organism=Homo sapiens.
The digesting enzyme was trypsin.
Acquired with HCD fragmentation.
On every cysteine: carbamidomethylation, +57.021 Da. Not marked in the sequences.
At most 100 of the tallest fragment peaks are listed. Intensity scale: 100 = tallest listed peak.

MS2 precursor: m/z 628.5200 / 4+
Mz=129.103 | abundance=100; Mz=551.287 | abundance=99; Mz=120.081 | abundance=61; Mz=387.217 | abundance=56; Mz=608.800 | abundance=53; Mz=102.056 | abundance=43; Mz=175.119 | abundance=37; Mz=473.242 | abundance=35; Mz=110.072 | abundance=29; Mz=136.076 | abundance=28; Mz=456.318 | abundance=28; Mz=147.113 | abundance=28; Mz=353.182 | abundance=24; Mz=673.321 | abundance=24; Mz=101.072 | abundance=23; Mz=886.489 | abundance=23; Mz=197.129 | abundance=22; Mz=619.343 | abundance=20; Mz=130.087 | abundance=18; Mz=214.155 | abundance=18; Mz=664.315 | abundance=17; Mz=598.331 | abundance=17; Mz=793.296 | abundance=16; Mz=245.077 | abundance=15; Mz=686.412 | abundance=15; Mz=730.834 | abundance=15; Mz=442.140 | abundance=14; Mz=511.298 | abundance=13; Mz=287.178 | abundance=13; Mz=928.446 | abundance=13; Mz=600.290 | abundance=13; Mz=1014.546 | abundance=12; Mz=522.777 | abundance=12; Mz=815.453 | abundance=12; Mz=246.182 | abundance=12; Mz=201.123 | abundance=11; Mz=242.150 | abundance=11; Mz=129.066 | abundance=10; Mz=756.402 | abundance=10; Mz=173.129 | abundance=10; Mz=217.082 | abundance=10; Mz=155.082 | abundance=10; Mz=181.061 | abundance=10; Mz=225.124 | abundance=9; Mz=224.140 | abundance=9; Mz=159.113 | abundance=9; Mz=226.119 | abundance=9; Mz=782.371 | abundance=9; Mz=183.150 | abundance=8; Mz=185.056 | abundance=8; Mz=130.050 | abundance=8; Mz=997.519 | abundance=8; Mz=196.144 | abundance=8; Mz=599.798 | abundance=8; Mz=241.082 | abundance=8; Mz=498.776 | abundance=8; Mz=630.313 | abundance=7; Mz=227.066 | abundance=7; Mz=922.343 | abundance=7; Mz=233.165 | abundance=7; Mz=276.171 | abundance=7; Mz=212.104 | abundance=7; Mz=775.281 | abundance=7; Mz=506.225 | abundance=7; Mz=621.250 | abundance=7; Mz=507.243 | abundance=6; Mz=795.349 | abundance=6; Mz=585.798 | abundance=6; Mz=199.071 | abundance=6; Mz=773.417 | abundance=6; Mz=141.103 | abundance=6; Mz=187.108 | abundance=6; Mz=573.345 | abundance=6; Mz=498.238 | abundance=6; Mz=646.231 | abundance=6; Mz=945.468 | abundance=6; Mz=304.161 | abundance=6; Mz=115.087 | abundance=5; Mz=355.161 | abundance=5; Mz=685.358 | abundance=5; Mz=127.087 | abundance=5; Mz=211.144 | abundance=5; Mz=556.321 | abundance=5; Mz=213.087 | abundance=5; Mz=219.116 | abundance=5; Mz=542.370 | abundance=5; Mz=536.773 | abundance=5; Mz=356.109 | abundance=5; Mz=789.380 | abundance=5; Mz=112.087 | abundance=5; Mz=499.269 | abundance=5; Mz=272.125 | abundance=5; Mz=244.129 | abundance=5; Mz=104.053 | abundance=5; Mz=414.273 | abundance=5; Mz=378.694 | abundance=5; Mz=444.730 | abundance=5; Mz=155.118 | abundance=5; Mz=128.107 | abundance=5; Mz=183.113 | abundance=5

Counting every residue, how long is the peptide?
22 residues in total.

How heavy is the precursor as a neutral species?
Mass (neutral) 2510.051 Da, computed as (m/z − 1.00728) × 4.

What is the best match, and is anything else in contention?
- FKDDDGDEEDEN(deam)GVGDAELRER (prob. 90%)

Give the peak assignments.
{"175.12": "y1", "304.16": "y2", "573.35": "y4", "287.18": "y4^2", "773.42": "y6", "387.22": "y6^2", "444.73": "y7^2", "945.47": "y8", "473.24": "y8^2", "522.78": "y9^2", "551.29": "y10^2", "608.80": "y11^2", "673.32": "y12^2", "730.83": "y13^2", "795.35": "y14^2", "276.17": "b2", "506.23": "b4", "621.25": "b5", "793.30": "b7", "922.34": "b8", "556.32": "y4-NH3", "685.36": "y5-NH3", "756.40": "y6-NH3", "928.45": "y8-NH3", "599.80": "y11-H2O^2", "600.29": "y11-NH3^2", "664.32": "y12-H2O^2", "775.28": "b7-H2O", "272.13": "N(deam)GV internal", "102.06": "Imm-E", "112.09": "Imm-R-NH3", "120.08": "Imm-F"}

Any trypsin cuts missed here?
Yes, 2; the enzyme did not cut after K2 and R20.

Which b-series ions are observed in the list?
b2, b4, b5, b7 and b8.